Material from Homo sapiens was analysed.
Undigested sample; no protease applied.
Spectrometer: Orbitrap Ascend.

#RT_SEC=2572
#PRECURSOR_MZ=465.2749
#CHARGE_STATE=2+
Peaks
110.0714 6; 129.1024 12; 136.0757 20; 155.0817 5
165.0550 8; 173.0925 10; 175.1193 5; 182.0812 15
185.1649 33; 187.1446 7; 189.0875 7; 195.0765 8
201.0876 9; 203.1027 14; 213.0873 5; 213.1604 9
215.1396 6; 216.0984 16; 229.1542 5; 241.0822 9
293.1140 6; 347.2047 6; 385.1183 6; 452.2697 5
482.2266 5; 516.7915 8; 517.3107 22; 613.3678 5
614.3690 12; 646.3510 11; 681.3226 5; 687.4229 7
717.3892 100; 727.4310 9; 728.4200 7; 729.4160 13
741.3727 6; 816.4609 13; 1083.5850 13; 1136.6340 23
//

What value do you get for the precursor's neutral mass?
Multiplying (m/z − 1.00728) by 2 gives a neutral mass of 928.535 Da.

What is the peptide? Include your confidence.
LVAEGLATR
Estimated confidence: 0.98
Competing matches: nothing close

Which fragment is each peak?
{"155.08": "internal-AT-H2O", "173.09": "internal-AT", "175.12": "y1", "185.16": "a2", "201.09": "internal-AE", "213.16": "b2", "347.20": "y3", "517.31": "y5", "646.35": "y6", "717.39": "y7", "816.46": "y8"}

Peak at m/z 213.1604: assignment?
For m/z 213.1604, the assignment is b2: the first 2 residues (LV), charge 1+.

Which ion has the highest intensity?
At m/z 717.3892: y7, corresponding to the last 7 residues (AEGLATR), charge 1+.

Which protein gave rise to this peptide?
Staphylococcal nuclease domain-containing protein 1 (SND1, Q7KZF4), residues 127 to 135.

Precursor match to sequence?
That is an error of +1.1 ppm, since the calculated m/z is 465.2744.